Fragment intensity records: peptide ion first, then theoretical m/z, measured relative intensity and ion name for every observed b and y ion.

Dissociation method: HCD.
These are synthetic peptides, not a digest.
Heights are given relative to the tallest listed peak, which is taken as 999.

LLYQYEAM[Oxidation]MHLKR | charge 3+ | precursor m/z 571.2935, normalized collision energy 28
175.119 70 y1
227.175 290 b2
303.214 30 y2
390.239 20 b3
416.220 20 y6^2+
416.298 30 y3
451.739 60 y7^2+
516.260 90 y8^2+
518.297 10 b4
597.792 509 y9^2+
661.821 230 y10^2+
684.397 20 y5
743.352 999 y11^2+
799.895 160 y12^2+
831.433 30 y6
902.470 50 y7
1031.512 40 y8
1194.576 60 y9

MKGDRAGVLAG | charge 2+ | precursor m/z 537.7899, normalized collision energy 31
147.076 330 y2
260.143 110 b2
260.160 60 y3
317.164 10 b3
358.679 20 b7^2+
408.213 270 b8^2+
432.191 30 b4
464.755 999 b9^2+
472.270 320 y10^2+
500.274 749 b10^2+
588.292 20 b5
643.389 40 y7
659.329 20 b6
716.351 30 b7
758.416 30 y8
815.419 999 b8
928.503 240 b9
943.532 100 y10

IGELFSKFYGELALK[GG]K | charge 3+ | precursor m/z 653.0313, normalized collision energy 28
147.113 160 y1
171.113 200 b2
300.155 350 b3
343.732 60 y5^2+
389.251 130 y2
413.239 80 b4
502.335 170 y3
560.308 60 b5
573.372 340 y4
636.319 130 b11^2+
655.877 160 y10^2+
686.456 180 y5
699.393 250 y11^2+
772.927 589 y12^2+
829.469 320 y13^2+
872.520 230 y7
893.991 310 y14^2+
922.503 999 b8
1035.583 100 y8
1085.567 80 b9
1182.652 60 y9
1271.631 150 b11

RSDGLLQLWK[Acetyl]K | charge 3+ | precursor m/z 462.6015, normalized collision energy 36
147.113 50 y1
317.218 460 y2
359.167 160 b3
416.189 480 b4
503.298 300 y3
529.273 999 b5
616.382 200 y4
642.357 240 b6
744.440 60 y5
770.416 150 b7
857.524 10 y6

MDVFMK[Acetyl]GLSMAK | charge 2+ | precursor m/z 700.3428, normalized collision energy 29
147.113 100 y1
218.150 130 y2
247.075 949 b2
346.143 609 b3
349.190 110 y3
388.720 30 y7^2+
436.222 300 y4
454.241 120 y8^2+
493.212 140 b4
527.775 240 y9^2+
549.307 80 y5
577.309 100 y10^2+
606.328 719 y6
624.252 40 b5
776.433 659 y7
794.358 50 b6
851.379 20 b7
907.474 909 y8
964.463 20 b8
1054.542 999 y9
1153.611 220 y10
1268.638 180 y11

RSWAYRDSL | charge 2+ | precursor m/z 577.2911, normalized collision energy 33
132.102 130 y1
219.134 70 y2
244.140 60 b2
410.714 260 b6^2+
430.220 80 b3
468.228 999 b7^2+
501.257 240 b4
511.744 260 b8^2+
653.325 80 y5
664.320 320 b5
724.362 150 y6
910.442 270 y7
997.474 470 y8